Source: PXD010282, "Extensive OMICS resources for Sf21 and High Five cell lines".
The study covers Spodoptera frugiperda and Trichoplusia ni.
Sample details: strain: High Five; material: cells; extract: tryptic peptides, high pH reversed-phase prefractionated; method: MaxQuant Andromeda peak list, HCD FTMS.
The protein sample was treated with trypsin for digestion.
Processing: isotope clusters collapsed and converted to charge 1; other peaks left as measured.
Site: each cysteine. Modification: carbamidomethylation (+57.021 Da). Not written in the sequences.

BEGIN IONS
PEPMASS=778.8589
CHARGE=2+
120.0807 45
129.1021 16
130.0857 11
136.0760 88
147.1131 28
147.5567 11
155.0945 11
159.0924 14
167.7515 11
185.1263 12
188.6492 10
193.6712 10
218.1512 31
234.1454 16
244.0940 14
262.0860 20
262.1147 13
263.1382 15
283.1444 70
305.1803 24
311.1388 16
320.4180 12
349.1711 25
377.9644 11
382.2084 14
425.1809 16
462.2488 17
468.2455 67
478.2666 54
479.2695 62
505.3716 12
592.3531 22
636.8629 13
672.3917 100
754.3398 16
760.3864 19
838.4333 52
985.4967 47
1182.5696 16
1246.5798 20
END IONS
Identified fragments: 147.1131: y1; 218.1512: y2; 305.1803: y3; 468.2455: y4; 838.4333: y7; 985.4967: y8; 1246.5798: y10; 311.1388: b2; 425.1809: b3; 129.1021: y1-H2O; 130.0857: y1-NH3; 283.1444: a2; 262.0860: int(NM[+15.9949]); 120.0807: F immonium; 136.0760: Y immonium
ID: YFNM[+15.9949]FEQIYSAK
Confidence: firm, 99%
Also possible: none close
Modified residues: oxidation on M4
Calculated mass: 1555.7017 Da
Error: +1.0 ppm
Explained intensity: 51%
Source protein: Uncharacterized protein LOC113498285 (LOC113498285, A0A7E5W162)
Taxon: Trichoplusia ni
Order not shown by the fragments: Y1-F2, E6-I8